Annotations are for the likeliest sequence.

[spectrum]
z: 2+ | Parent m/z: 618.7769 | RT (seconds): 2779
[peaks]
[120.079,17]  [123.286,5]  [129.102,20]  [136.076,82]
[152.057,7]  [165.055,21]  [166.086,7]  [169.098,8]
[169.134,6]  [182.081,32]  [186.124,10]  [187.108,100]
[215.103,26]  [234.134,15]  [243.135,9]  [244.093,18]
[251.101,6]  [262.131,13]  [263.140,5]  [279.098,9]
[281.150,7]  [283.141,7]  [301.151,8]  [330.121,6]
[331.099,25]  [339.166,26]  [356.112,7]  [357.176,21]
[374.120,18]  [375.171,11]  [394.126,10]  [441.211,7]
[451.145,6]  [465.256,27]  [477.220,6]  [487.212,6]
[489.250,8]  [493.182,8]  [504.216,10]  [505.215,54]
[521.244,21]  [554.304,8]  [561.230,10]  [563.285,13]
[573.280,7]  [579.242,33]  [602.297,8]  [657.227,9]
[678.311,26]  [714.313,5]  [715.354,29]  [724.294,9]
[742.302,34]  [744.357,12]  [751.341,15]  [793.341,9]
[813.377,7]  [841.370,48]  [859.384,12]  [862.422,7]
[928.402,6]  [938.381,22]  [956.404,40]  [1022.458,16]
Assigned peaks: 182.08 y(1), 281.15 y(2), 744.36 y(6), 859.38 y(7), 1022.46 y(8), 215.10 b(2), 793.34 b(7), 956.40 b(8), 263.14 y(2)-H2O, 841.37 y(7)-H2O, 938.38 b(8)-H2O, 187.11 a(2), 928.40 a(8), 301.15 internal-DGK, 394.13 internal-YDD, 451.15 internal-YDDG, 136.08 imm Y
Peptide: DVYDDGKYVY
Match confidence: firm
Also possible: none
Modifications: none | Calculated mass: 1235.5346 Da | Mass error: +3.7 ppm | Intensity explained: 40% | Cleavages seen: 6 of 9 | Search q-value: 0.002 | Residues whose order the peaks leave open: D1-V2, D5-K7

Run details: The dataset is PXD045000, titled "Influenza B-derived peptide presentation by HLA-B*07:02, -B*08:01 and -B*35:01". Biological source: Homo sapiens. Sample details: strain: C1R.B*35:01; material: B-lymphoblastoid cells; genotype: transfected with HLA-B*35:01; treatment: uninfected; extract: HLA class I peptides immunopurified with W6/32 antibody; fraction: pool 4. Digestion enzyme: none used. Note that the instrument was Q Exactive.